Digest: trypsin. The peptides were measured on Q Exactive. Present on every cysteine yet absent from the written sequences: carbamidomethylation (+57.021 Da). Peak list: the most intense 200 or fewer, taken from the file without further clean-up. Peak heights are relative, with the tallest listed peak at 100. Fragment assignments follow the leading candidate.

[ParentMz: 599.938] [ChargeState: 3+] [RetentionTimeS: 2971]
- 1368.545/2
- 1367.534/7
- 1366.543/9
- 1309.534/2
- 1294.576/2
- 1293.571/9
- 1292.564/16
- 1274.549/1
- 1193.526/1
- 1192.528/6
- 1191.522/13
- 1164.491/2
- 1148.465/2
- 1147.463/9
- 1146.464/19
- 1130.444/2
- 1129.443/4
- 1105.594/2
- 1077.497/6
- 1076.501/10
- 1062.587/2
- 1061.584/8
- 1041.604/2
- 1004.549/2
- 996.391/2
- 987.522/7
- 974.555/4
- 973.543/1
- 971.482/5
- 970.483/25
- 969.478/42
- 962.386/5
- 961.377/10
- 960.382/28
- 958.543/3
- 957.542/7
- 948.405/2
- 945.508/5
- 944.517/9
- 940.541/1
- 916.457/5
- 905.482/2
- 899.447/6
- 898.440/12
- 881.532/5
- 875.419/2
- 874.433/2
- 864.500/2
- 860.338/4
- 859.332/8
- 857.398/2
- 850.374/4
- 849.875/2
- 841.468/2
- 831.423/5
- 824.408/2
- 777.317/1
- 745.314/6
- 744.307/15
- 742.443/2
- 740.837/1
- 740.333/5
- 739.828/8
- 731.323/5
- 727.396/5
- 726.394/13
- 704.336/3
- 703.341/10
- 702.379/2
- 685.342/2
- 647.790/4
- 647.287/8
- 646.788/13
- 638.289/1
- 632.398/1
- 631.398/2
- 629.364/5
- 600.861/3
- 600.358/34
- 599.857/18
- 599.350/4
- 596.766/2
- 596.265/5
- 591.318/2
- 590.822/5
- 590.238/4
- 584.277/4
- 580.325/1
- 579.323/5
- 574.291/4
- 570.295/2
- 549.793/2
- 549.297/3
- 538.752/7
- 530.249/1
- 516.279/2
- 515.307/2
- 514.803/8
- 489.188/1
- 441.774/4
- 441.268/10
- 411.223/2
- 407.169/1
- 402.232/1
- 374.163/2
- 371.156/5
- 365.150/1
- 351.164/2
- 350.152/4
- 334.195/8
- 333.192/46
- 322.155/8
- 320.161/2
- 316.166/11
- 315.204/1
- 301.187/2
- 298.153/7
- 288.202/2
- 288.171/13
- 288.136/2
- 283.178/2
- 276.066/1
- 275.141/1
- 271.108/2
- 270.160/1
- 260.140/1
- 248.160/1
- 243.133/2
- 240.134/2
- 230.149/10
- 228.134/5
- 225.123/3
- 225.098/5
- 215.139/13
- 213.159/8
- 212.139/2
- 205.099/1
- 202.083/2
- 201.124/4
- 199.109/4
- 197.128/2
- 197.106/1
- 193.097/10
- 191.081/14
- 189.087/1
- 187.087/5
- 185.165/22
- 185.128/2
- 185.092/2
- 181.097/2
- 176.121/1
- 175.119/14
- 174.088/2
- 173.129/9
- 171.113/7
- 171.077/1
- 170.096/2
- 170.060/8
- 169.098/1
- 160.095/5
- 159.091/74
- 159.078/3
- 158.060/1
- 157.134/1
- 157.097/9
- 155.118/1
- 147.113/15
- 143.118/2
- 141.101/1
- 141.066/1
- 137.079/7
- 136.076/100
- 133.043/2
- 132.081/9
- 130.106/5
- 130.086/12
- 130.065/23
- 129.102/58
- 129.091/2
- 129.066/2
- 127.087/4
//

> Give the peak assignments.
136.076 → imm Y
159.091 → imm W
129.102 → a2
333.192 → y2
1292.564 → y11
147.113 → y1
646.788 → y11²⁺
1191.522 → y10
130.086 → y1-NH3
316.166 → y2-NH3
1076.501 → y9
703.341 → y6
157.097 → b2
1293.571 → y11+i
322.155 → internal YW-CO
647.287 → y11²⁺+i
334.195 → y2+i
739.828 → y12²⁺
538.752 → y9²⁺
137.079 → imm Y+i
1077.497 → y9+i
1192.528 → y10+i
596.265 → y10²⁺
130.106 → a2+i
740.333 → y12²⁺+i
371.156 → internal PGTD
916.457 → y8
160.095 → imm W+i
350.152 → internal YW
647.790 → y11²⁺+2i
850.374 → y14²⁺+i
159.078 → internal GT
1294.576 → y11+2i
288.136 → internal WT
849.875 → y14²⁺
320.161 → b3
374.163 → internal CGR
596.766 → y10²⁺+i
133.043 → imm C(cam)
407.169 → internal GYW
1193.526 → y10+2i
260.140 → internal WT-CO
1274.549 → y11-H2O
489.188 → internal DCGR
276.066 → internal DC
740.837 → y12²⁺+2i
275.141 → y4²⁺
141.066 → internal GT-H2O

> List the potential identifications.
VGYWTDCGRPGTDWK, probability 0.99

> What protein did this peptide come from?
lysozyme (DPMN_180272, A0A9D4EFK7), residues 149 to 163 (not unique: other genes encoding it, 1).